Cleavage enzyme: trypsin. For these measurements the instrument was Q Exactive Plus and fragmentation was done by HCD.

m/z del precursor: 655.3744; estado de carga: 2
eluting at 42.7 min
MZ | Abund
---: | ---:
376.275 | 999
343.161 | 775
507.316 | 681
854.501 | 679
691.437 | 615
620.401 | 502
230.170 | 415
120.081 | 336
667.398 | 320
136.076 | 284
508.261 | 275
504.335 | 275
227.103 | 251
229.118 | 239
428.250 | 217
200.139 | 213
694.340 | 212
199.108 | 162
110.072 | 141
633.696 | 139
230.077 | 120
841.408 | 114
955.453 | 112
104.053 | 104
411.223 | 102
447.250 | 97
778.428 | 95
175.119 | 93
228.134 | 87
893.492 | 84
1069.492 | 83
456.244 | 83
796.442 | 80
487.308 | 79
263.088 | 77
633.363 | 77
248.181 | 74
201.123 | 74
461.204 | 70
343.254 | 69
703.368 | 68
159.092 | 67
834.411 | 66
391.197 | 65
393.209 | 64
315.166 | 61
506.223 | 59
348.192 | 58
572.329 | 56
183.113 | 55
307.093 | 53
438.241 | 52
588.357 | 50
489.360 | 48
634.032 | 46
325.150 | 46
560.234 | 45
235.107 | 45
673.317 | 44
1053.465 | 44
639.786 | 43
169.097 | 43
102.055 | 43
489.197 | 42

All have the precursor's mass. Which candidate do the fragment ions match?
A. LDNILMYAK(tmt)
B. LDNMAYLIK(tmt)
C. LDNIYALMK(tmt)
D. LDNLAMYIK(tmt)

C; LDNIYALMK(tmt). b and y ions matched to peaks: 5 for A, 4 for B, 8 for C and 6 for D.

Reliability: 0.99
Ion assignments:
376.275 y1
343.161 b3
507.316 y2
854.501 y5
691.437 y4
620.401 y3
230.170 intact tag
136.076 Imm-Y
229.118 b2
428.250 a4
200.139 int. NI-CO
230.077 int. DN
104.053 Imm-M
228.134 int. NI
456.244 b4
201.123 a2
391.197 int. NIY
315.166 a3
506.223 int. DNIY
348.192 int. IYA
325.150 b3-H2O
235.107 int. YA
673.317 b6-NH3